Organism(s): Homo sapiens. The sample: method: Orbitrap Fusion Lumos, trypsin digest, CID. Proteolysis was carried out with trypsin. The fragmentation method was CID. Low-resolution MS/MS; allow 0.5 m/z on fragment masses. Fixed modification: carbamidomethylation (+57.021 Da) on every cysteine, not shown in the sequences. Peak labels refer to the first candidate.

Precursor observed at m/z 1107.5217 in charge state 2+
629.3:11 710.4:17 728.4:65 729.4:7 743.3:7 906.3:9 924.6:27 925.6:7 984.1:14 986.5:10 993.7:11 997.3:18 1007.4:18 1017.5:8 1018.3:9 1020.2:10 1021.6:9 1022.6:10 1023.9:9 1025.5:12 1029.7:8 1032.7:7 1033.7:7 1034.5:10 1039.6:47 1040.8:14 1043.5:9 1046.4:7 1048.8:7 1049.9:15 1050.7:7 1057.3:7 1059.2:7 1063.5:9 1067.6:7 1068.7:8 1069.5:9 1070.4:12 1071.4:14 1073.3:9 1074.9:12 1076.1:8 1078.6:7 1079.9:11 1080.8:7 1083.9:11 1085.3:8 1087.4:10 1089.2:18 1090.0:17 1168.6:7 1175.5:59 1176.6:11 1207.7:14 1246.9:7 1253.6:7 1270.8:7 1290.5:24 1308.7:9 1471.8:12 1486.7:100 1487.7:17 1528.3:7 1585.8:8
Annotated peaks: y7 at 743.3 | y8 at 906.3 | y9 at 1007.4 | y10 at 1078.6 | y11 at 1175.5 | y12 at 1290.5 | y14 at 1486.7 | y15 at 1585.8 | y19++ at 986.5 | b6 at 629.3 | b7 at 728.4 | b9 at 924.6 | b10 at 1039.6 | b12 at 1207.7 | b13 at 1308.7 | b14 at 1471.8 | b18++ at 984.1 | b7-H2O at 710.4 | b10-H2O at 1021.6 | b10-NH3 at 1022.6 | b7 M+1 at 729.4 | b9 M+1 at 925.6 | y11 M+1 at 1176.6 | y14 M+1 at 1487.7
Best hit: IEGSNKVPVDPATYGQFYGGD
Match probability: 99%
Modifications: none; Theoretical neutral mass: 2213.0277 Da; Mass error: +0.5 ppm; Explained intensity: 57%; Bond coverage: 10 of 20; From protein: Gelsolin (GSN, P06396); Organism: Homo sapiens; Measured neutral mass: 2213.029 Da; Termini: one end was not made by the enzyme